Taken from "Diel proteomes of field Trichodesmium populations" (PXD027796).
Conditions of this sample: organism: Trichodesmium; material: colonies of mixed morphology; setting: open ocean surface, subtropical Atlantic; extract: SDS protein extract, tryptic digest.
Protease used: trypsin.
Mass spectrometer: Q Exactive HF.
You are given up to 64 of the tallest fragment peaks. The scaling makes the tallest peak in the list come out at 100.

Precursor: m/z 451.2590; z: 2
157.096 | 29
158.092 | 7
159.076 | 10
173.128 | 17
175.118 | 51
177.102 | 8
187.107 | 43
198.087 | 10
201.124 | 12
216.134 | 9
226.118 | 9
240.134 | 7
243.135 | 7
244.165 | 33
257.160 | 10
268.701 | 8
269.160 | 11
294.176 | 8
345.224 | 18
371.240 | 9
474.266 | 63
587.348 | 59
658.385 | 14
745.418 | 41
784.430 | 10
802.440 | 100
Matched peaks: 175.118 is y1; 345.224 is y3; 474.266 is y4; 587.348 is y5; 294.176 is y5^2; 658.385 is y6; 745.418 is y7; 802.440 is y8; 157.096 is b2; 158.092 is y1-NH3; 257.160 is y2-NH3; 784.430 is y8-H2O; 226.118 is b3-H2O; 216.134 is a3; 159.076 is internal SA; 243.135 is internal LE
Likeliest peptide: VGSALEAVR
How sure: 99%
Molecular formula: C38H68N12O13
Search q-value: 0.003
Precursor neutral mass: 900.503 Da
Cleavage: one end was not made by the enzyme
Order taken from the database: A7-V8